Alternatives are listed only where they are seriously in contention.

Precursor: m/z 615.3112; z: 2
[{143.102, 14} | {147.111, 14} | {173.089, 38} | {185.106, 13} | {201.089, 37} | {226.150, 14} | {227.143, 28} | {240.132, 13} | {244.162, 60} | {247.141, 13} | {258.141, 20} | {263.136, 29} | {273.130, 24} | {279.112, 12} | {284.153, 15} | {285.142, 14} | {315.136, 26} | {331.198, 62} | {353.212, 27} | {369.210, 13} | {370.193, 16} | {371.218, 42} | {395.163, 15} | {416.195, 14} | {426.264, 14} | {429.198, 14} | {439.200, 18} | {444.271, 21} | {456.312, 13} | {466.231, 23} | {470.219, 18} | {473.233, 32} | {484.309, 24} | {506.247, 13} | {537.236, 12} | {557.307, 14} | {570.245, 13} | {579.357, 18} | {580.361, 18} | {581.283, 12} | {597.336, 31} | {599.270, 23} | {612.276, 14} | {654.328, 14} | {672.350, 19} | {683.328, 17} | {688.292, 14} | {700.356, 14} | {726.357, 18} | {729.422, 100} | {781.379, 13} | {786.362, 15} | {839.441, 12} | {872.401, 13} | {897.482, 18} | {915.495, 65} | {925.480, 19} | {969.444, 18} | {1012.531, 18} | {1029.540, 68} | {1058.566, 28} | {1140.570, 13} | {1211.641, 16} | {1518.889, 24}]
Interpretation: AENWDGLLSPK
Probability correct: 99%
Precursor error: -0.8 ppm; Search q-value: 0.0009; Observed mass: 1228.608 Da; Residues the ladder does not order: A1-E2, D5-L8
Peak identities: 147.111 [y1], 244.162 [y2], 331.198 [y3], 729.422 [y7], 915.495 [y8], 1029.540 [y9], 201.089 [b2], 315.136 [b3], 227.143 [y2-NH3], 426.264 [y4-H2O], 897.482 [y8-H2O], 1140.570 [y10-H2O], 969.444 [b9-NH3]

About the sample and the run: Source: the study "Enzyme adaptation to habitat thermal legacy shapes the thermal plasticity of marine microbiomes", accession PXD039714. Digestion: trypsin. The measurements were made on TripleTOF 5600.